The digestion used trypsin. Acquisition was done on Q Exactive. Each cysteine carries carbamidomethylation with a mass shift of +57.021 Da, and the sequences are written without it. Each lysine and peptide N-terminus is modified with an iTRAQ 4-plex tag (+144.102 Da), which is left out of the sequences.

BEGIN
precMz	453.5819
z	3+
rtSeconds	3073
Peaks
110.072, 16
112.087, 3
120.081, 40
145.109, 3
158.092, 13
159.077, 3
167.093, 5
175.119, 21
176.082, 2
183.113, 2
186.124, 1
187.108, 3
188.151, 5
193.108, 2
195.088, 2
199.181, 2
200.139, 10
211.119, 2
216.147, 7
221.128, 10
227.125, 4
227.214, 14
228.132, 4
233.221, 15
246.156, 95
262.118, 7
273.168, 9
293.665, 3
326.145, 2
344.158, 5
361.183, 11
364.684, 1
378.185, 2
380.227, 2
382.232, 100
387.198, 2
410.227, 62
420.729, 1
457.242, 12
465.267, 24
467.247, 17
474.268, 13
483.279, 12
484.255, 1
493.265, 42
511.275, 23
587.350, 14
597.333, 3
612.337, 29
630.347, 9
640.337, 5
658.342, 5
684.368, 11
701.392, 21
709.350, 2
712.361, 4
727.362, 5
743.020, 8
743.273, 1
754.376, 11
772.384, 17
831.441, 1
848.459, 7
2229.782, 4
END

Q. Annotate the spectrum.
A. 175.12 is y1 | 246.16 is y2 | 361.18 is y3 | 474.27 is y4 | 587.35 is y5 | 701.39 is y6 | 848.46 is y7 | 216.15 is b1 | 273.17 is b2 | 410.23 is b3 | 511.28 is b4 | 658.34 is b5 | 772.38 is b6 | 158.09 is y1-NH3 | 344.16 is y3-NH3 | 457.24 is y4-NH3 | 684.37 is y6-NH3 | 831.44 is y7-NH3 | 493.27 is b4-H2O | 640.34 is b5-H2O | 754.38 is b6-H2O | 378.19 is b6-NH3++ | 188.15 is a1 | 382.23 is a3 | 483.28 is a4 | 630.35 is a5 | 167.09 is int. GH-CO | 195.09 is int. GH | 200.14 is int. NL-CO | 228.13 is int. NL | 262.12 is int. FN | 110.07 is imm. H | 112.09 is imm. R-NH3 | 120.08 is imm. F | 145.11 is intact tag

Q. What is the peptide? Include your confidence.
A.
1. AGHTFNLLDAR	confident